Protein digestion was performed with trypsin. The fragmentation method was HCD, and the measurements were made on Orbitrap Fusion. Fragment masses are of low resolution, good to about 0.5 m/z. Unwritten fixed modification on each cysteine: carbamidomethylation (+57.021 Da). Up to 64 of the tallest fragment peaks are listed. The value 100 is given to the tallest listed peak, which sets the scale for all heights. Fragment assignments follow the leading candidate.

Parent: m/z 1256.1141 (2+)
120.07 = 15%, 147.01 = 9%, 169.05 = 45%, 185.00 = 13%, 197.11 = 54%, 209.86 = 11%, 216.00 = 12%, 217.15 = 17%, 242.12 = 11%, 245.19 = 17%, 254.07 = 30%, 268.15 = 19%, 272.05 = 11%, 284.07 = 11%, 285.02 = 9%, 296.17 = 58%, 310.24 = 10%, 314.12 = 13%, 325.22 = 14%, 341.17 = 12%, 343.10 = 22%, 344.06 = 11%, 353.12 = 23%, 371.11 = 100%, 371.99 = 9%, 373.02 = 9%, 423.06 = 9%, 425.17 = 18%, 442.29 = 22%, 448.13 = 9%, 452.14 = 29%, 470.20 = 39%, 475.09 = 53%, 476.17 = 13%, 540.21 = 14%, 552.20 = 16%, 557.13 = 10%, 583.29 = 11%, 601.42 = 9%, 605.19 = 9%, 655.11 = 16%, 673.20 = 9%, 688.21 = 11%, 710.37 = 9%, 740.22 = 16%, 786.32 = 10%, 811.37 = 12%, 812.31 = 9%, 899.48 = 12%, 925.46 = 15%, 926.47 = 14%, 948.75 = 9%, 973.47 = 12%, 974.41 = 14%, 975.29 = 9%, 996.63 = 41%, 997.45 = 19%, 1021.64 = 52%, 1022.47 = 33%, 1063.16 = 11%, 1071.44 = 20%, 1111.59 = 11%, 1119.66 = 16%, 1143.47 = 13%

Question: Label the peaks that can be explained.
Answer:
310.24: y2 +YK
552.20: y4 +NQ
740.22: y6 +GM
925.46: y8 +NA
1143.47: y10 +FA
899.48: y16++
1021.64: y18++ +PF
272.05: b3 +SSP
371.11: b4 +V
470.20: b5 +V
254.07: b3-H2O
353.12: b4-H2O
452.14: b5-H2O
343.10: a4
442.29: a5
147.01: y1 or a2
811.37: b8-H2O or y7
120.07: imm(F)
371.99: b4 isotope

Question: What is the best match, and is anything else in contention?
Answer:
* SSPVVPFDDPTLLFANAGMNQYK 99%

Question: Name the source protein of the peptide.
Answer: Alanine--tRNA ligase, mitochondrial (ALA1, P40825), residues 57 to 79.